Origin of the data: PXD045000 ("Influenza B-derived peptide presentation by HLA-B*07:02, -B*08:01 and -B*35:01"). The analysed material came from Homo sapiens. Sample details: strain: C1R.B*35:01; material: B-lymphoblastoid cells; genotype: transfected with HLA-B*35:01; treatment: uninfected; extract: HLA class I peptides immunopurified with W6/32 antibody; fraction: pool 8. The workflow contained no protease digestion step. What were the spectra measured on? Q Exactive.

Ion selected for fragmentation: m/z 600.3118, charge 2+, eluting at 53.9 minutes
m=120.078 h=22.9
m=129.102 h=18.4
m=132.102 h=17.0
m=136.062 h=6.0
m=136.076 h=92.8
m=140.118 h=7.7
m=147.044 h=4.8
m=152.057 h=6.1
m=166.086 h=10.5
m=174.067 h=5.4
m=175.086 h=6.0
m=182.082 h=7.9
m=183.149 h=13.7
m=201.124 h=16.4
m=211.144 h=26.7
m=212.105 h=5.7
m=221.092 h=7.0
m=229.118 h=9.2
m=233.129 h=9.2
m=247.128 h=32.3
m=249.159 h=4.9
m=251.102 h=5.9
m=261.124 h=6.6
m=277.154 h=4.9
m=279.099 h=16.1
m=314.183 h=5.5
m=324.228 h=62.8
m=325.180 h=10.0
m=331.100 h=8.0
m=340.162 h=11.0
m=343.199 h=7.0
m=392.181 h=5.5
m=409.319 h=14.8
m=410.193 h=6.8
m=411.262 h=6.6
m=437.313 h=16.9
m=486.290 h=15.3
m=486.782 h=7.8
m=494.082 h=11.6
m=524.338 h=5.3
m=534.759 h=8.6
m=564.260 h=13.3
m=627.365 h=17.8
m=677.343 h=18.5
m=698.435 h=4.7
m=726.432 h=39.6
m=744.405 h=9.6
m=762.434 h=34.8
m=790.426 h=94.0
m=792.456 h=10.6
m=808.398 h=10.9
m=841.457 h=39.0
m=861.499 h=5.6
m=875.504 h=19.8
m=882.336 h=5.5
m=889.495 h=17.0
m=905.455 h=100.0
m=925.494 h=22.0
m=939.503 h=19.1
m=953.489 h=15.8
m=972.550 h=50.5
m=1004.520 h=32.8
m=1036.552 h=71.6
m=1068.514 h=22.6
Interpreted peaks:
y1: 132.102
immonium Y: 136.076
y2-18: 229.118
a2: 233.129
y2: 247.128
b2: 261.124
y3-18: 392.181
y3: 410.193
b8(2+): 534.759
b4: 564.260
internal PM[Oxidation]RIL: 627.365
b5: 677.343
b6-64: 726.432
a6: 762.434
b6: 790.426
y6: 792.456
b7-64: 889.495
a7: 925.494
y7: 939.503
b7: 953.489
y8-64: 972.550
b8-64: 1004.520
y8: 1036.552
b8: 1068.514
Putative peptide: YPM[Oxidation]RILYDL
Probability: 99%
Modified residues: oxidation on M3; Formula: C56H86N12O15S; Calculated mass: 1198.6056 Da; Error: +2.8 ppm; Bond coverage: 8 of 8; From protein: Spindle and kinetochore-associated protein 3 (SKA3, Q8IX90); Residues: 39-47; Organism: Homo sapiens; Precursor neutral mass: 1198.609 Da; Residues whose order the peaks leave open: none